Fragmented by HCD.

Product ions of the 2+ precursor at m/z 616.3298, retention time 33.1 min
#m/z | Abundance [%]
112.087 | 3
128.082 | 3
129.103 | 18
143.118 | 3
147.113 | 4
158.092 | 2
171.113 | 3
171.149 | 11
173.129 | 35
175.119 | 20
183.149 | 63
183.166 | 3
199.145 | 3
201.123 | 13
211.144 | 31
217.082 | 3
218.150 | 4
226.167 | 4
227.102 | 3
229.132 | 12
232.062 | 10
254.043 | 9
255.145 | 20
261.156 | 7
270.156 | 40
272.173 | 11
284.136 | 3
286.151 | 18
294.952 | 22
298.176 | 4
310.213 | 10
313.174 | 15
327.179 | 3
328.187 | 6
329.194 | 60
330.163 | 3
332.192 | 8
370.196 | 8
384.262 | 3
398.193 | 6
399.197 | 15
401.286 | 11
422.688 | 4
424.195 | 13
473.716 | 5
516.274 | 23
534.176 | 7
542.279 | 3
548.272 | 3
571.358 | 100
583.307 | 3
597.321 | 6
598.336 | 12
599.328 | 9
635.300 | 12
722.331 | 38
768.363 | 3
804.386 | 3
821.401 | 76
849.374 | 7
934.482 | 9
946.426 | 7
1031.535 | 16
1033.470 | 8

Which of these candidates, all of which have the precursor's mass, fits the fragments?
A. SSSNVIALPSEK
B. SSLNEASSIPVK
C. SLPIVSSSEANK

Select C (SLPIVSSSEANK). How many b and y ions match? 1 for A, 1 for B and 12 for C.

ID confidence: very high
Peak labels:
147.113 → y1+
261.156 → y2+
332.192 → y3+
548.272 → y5+
635.300 → y6+
722.331 → y7+
821.401 → y8+
934.482 → y9+
1031.535 → y10+
516.274 → y10++
201.123 → b2+
298.176 → b3+
129.103 → y1-H2O+
173.129 → a2+
310.213 → int PIV